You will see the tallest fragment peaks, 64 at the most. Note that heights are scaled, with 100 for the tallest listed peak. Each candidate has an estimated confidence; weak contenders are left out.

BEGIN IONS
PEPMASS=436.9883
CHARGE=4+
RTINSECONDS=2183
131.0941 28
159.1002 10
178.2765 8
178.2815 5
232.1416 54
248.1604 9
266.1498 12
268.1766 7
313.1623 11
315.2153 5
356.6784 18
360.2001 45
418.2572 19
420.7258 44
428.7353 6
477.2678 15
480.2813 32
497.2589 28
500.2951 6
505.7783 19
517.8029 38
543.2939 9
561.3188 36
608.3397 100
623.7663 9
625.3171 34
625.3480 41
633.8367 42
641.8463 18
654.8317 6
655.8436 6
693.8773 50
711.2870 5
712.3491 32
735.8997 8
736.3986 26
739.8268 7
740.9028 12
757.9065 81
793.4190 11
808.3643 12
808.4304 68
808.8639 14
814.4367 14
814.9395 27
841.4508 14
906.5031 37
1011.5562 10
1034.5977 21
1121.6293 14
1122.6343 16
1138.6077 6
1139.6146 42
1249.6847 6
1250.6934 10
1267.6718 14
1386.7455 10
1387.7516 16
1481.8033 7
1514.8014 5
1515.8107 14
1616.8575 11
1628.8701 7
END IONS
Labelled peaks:
248.16	y2 +TK
131.09	z1 +K
232.14	z2 +T
360.20	z3 +Q
497.26	z4 +H
625.32	z5 +Q
313.16	z5 2+
712.35	z6 +S
356.68	z6 2+
420.73	z7 2+ +K
477.27	z8 2+ +I
505.78	z9 2+ +G
1138.61	z10 +Q
633.84	z11 2+ +Q
740.90	z13 2+ +IT
814.44	z14 2+ +F
543.29	z14 3+
266.15	c2 +TF
480.28	c4 +IT
608.34	c5 +Q
736.40	c6 +Q
793.42	c7 +G
906.50	c8 +I
1034.60	c9 +K
517.80	c9 2+
1121.63	c10 +S
561.32	c10 2+
1249.68	c11 +Q
625.35	c11 2+
1386.75	c12 +H
693.88	c12 2+
1514.80	c13 +Q
757.91	c13 2+
808.43	c14 2+ +T
841.45	z7+H
1011.56	z9+H
1139.61	z10+H
1267.67	z11+H
1481.80	z13+H
1628.87	z14+H
814.94	z14 2+ M+1
1122.63	c10 M+1
1387.75	c12 M+1
Putative peptide: TFITQQGIKSQHQTK (confidence 99%)
Modified residues: none
Formula: C76H125N23O24
Precursor mass error: -1.5 ppm
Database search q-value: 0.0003
From protein: AP-2 complex subunit mu (Ap2m1, P84091)
Protein positions: 131-145
Measured neutral mass: 1743.924 Da
Order taken from the database: I3-T4

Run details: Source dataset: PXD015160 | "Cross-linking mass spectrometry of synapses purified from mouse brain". Taxonomy: Mus musculus. The digest was prepared with trypsin. Instrument: LTQ Orbitrap; fragmentation: ETD.